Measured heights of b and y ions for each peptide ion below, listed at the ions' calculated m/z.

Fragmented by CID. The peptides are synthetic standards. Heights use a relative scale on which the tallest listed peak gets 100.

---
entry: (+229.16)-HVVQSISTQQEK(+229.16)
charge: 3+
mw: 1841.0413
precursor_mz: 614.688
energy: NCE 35
ions:
  283.187: 1  # b3^2
  317.192: 7  # y3^2
  347.216: 14  # b4^2
  367.229: 2  # b1
  376.276: 62  # y1
  381.221: 4  # y4^2
  390.732: 18  # b5^2
  431.745: 11  # y5^2
  475.261: 18  # y6^2
  490.790: 21  # b7^2
  505.318: 78  # y2
  541.314: 7  # b8^2
  565.366: 14  # b3
  575.319: 7  # y8^2
  605.343: 44  # b9^2
  633.377: 71  # y3
  639.349: 4  # y9^2
  669.372: 69  # b10^2
  688.883: 1  # y10^2
  693.424: 7  # b4
  733.894: 100  # b11^2
  761.435: 19  # y4
  780.457: 5  # b5
  862.483: 12  # y5
  893.541: 27  # b6
  949.515: 25  # y6
  980.573: 11  # b7
  1081.620: 4  # b8
  1209.679: 3  # b9

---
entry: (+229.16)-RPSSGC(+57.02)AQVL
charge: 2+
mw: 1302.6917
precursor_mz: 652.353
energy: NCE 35
ions:
  386.271: 4  # b1
  437.724: 2  # b6^2
  473.242: 4  # b7^2
  537.272: 100  # b8^2
  586.806: 64  # b9^2
  918.435: 4  # y9
  945.477: 4  # b7
  1073.536: 8  # b8

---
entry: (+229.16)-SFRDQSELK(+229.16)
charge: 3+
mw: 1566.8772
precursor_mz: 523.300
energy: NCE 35
ions:
  368.203: 48  # b4^2
  376.276: 32  # y1
  432.232: 8  # b5^2
  464.271: 4  # b2
  475.748: 12  # b6^2
  489.360: 44  # y2
  540.270: 28  # b7^2
  596.812: 12  # b8^2
  618.402: 16  # y3
  626.348: 4  # y8^2
  705.434: 100  # y4
  735.399: 8  # b4
  833.493: 12  # y5

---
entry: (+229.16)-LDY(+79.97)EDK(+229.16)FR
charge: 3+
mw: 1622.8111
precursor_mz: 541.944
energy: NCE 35
ions:
  175.119: 9  # y1
  322.187: 8  # y2
  340.226: 100  # y3^2
  343.254: 5  # b1
  397.740: 16  # y4^2
  458.281: 45  # b2
  462.261: 2  # y5^2
  583.776: 34  # y6^2
  641.289: 8  # y7^2
  651.823: 33  # b6^2
  679.445: 4  # y3
  701.311: 3  # b3
  725.357: 37  # b7^2
  830.353: 7  # b4
  945.380: 39  # b5

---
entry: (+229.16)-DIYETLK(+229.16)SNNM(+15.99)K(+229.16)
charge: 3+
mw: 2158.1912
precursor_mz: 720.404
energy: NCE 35
ions:
  661.392: 100  # b7^2
  705.413: 100  # y8^2
  818.951: 100  # b10^2
  851.435: 50  # b5

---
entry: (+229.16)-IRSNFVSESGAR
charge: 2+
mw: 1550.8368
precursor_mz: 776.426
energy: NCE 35
ions:
  303.178: 25  # y3
  353.180: 8  # y7^2
  390.210: 42  # y4
  473.787: 33  # b6^2
  499.355: 25  # b2
  581.825: 8  # b8^2
  586.387: 25  # b3
  606.284: 42  # y6
  625.341: 67  # b9^2
  653.851: 17  # b10^2
  689.370: 50  # b11^2
  700.430: 42  # b4
  705.353: 100  # y7
  847.499: 25  # b5
  946.567: 17  # b6
  966.464: 25  # y9
  1053.496: 25  # y10
  1162.642: 25  # b8
  1249.674: 33  # b9
  1377.732: 50  # b11

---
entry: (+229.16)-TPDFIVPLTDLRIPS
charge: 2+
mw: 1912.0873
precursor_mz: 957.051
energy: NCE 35
ions:
  331.218: 14  # b1
  472.288: 2  # y4
  543.298: 50  # b3
  585.372: 100  # y5
  690.366: 14  # b4
  700.399: 2  # y6
  791.946: 2  # y14^2
  799.461: 29  # b12^2
  801.446: 2  # y7
  803.450: 30  # b5
  856.003: 22  # b13^2
  902.518: 54  # b6
  904.530: 4  # b14^2
  914.531: 1  # y8
  999.571: 2  # b7
  1011.583: 59  # y9
  1110.652: 20  # y10
  1112.655: 5  # b8
  1213.703: 2  # b9
  1223.736: 9  # y11
  1328.730: 75  # b10
  1370.804: 58  # y12
  1441.814: 1  # b11
  1485.831: 2  # y13
  1582.884: 45  # y14

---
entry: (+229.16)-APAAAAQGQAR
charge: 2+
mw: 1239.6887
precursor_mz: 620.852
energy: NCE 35
ions:
  246.156: 2  # y2
  301.207: 36  # b1
  315.670: 1  # y6^2
  431.236: 2  # y4
  469.297: 4  # b3
  470.752: 8  # y10^2
  540.334: 11  # b4
  559.295: 3  # y5
  611.371: 66  # b5
  630.332: 6  # y6
  682.409: 7  # b6
  701.369: 7  # y7
  772.406: 6  # y8
  810.467: 7  # b7
  843.443: 3  # y9
  867.489: 2  # b8
  940.496: 100  # y10
  995.547: 4  # b9
  1066.584: 7  # b10